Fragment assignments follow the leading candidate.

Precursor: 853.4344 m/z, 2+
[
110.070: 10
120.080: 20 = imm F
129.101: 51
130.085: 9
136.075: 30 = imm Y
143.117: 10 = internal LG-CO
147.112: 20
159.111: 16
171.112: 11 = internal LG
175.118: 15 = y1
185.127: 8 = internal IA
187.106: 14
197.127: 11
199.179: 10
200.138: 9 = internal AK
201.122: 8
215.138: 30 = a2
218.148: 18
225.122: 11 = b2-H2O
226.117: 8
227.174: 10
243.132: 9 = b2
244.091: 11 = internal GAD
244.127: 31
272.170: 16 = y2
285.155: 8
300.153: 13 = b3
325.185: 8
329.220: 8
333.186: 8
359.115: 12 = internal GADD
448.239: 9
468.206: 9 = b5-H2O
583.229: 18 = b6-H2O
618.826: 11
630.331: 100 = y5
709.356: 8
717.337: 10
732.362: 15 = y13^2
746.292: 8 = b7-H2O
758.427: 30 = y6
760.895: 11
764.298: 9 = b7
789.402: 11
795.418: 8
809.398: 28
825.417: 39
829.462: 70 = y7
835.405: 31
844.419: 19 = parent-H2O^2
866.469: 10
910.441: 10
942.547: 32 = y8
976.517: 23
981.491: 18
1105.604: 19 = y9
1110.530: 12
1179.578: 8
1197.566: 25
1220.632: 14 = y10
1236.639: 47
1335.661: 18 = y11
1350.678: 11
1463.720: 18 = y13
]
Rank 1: ELGADDYIAKPFNPR (99%)
PTMs: none
Chemical formula: C77H116N20O24
Monoisotopic mass: 1704.8471 Da
Precursor mass error: +4.2 ppm
Share of listed intensity explained: 50%
Bonds covered: 11 of 14
Termini: one end was not made by the enzyme
Order not shown by the fragments: E1-L2, P11-N13

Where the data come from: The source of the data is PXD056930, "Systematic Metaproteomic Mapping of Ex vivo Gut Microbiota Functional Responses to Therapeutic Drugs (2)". Conditions of this sample: organism: human gut metagenome; material: feces (ex vivo cultured gut microbiota). Peptides were produced with trypsin as the protease. For these measurements the instrument was Orbitrap Exploris 480 and fragmentation was done by HCD.